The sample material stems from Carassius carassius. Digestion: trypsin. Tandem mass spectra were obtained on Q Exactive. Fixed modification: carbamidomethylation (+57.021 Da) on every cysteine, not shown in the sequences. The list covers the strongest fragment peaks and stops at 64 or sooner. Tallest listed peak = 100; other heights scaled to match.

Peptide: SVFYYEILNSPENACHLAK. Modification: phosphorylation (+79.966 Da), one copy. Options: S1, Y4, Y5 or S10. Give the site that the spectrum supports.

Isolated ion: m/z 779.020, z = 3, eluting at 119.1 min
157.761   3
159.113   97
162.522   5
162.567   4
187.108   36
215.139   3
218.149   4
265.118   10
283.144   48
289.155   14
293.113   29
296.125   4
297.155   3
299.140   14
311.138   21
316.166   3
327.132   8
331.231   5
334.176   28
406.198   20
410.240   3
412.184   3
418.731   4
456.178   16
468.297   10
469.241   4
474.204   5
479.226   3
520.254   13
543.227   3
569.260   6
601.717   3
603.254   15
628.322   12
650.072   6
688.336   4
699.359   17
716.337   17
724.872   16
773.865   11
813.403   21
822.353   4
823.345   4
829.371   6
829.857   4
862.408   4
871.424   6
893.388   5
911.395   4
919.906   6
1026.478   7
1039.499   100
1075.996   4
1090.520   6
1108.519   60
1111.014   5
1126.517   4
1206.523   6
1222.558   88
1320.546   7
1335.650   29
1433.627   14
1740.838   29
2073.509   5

The answer is S10, corresponding to SVFYYEILNS[Phospho]PENACHLAK. The assignment to S10 agrees with y13++ at 773.865, y11+ at 1320.546 and y12+ at 1433.627, while the assignment to Y5 does not. S10 accounts for y13++ at 773.865, y11+ at 1320.546 and y12+ at 1433.627, which Y4 cannot do. b2+ at 187.108, b3+ at 334.176 and y12+ at 1433.627 can be matched with the modification on S10, but not with it on S1.

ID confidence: 99%
Fragment ions:
218.149	y2+
331.231	y3+
468.297	y4+
628.322	y5+
699.359	y6+
813.403	y7+
1039.499	y9+
520.254	y9++
1320.546	y11+
1433.627	y12+
773.865	y13++
919.906	y15++
187.108	b2+
334.176	b3+
1108.519	y10-H3PO4+
1222.558	y11-H3PO4+
1335.650	y12-H3PO4+
724.872	y13-H3PO4++
829.371	y14-H2O++
829.857	y14-NH3++
1740.838	y15-H3PO4+
911.395	y15-NH3++
316.166	b3-H2O+
479.226	b4-H2O+
159.113	a2+
265.118	internal-YE-CO
283.144	internal-FY-CO
293.113	internal-YE
299.140	internal-YY-CO
311.138	internal-FY
327.132	internal-YY
406.198	internal-YEI
412.184	internal-PENA
456.178	internal-YYE
474.204	internal-FYY
569.260	internal-YYEI